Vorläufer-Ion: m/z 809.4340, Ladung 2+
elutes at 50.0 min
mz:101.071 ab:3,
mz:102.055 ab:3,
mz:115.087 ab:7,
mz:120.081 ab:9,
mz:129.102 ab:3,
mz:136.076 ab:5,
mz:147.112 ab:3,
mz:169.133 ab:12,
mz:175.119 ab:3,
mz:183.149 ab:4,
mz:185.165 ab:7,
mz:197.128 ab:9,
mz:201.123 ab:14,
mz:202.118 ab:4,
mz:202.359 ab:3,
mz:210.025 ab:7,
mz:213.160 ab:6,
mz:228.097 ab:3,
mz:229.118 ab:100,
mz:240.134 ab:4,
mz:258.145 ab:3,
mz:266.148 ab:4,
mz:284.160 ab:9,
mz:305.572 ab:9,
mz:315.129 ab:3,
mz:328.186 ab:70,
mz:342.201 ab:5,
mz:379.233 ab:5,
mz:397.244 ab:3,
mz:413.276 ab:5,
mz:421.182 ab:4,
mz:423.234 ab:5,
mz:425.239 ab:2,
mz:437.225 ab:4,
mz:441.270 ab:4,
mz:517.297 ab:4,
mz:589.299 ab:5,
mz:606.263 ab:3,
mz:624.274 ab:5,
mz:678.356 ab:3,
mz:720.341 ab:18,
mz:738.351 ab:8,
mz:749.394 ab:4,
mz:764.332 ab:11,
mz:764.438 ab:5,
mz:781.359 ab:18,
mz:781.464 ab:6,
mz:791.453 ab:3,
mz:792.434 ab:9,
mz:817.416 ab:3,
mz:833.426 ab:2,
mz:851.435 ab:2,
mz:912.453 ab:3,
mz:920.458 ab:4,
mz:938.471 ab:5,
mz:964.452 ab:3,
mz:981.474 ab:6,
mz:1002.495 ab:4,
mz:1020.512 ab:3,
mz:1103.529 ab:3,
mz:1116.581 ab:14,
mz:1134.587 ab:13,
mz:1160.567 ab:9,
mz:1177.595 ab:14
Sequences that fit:
1. VEVLPVSLPGEHGQ[Deamidated]R	0.70
2. none of these	0.30
Fragment ions: 229.118: b2; 328.186: b3; 781.359: y7; 201.123: a2; 1177.595: y11; 169.133: int. PV-CO; 764.332: y7-NH3; 284.160: int. PVS; 1160.567: y11-NH3; 197.128: int. PV; 185.165: int. VL-CO; 213.160: int. VL; 981.474: y9; 589.299: y11++; 413.276: a4; 342.201: int. EVL; 266.148: int. PVS-H2O; 441.270: b4; 421.182: int. PGEH; 964.452: y9-NH3; 397.244: int. LPVS; 175.119: y1; 102.055: imm. E

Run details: Material from Mus musculus was analysed. Conditions of this sample: treatment: pulsed SILAC heavy lysine diet. Enzyme: trypsin. Fragmentation used: HCD.